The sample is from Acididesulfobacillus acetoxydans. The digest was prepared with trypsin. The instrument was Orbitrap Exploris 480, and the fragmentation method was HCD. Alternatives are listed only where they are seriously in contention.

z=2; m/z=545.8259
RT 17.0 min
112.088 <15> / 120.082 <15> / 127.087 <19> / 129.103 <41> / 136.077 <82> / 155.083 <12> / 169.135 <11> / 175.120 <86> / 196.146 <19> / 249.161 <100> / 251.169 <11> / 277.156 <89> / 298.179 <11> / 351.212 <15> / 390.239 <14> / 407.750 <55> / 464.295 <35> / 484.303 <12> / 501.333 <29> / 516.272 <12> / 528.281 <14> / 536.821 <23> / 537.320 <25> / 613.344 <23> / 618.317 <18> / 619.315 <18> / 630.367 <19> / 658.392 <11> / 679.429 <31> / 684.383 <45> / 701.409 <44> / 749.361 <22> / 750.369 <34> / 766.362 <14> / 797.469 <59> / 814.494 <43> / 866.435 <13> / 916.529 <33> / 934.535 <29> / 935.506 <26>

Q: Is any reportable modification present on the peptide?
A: Modifications to report: none.

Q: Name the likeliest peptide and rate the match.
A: YLLAEGIRR, secure, 99%

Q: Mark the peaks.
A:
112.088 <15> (Imm-R-NH3) / 120.082 <15> (unassigned) / 127.087 <19> (unassigned) / 129.103 <41> (unassigned) / 136.077 <82> (Imm-Y) / 155.083 <12> (unassigned) / 169.135 <11> (unassigned) / 175.120 <86> (y1+) / 196.146 <19> (unassigned) / 249.161 <100> (a2+) / 251.169 <11> (y4++) / 277.156 <89> (b2+) / 298.179 <11> (unassigned) / 351.212 <15> (y6++) / 390.239 <14> (b3+) / 407.750 <55> (y7++) / 464.295 <35> (y8++) / 484.303 <12> (y4-NH3+) / 501.333 <29> (y4+) / 516.272 <12> (unassigned) / 528.281 <14> (unassigned) / 536.821 <23> (parent-H2O++) / 537.320 <25> (parent-NH3++) / 613.344 <23> (y5-NH3+) / 618.317 <18> (unassigned) / 619.315 <18> (unassigned) / 630.367 <19> (y5+) / 658.392 <11> (unassigned) / 679.429 <31> (unassigned) / 684.383 <45> (y6-NH3+) / 701.409 <44> (y6+) / 749.361 <22> (unassigned) / 750.369 <34> (unassigned) / 766.362 <14> (unassigned) / 797.469 <59> (y7-NH3+) / 814.494 <43> (y7+) / 866.435 <13> (unassigned) / 916.529 <33> (b8+) / 934.535 <29> (unassigned) / 935.506 <26> (unassigned)

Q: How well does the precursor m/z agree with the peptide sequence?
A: Calculated m/z: 545.8220; error: +7.1 ppm.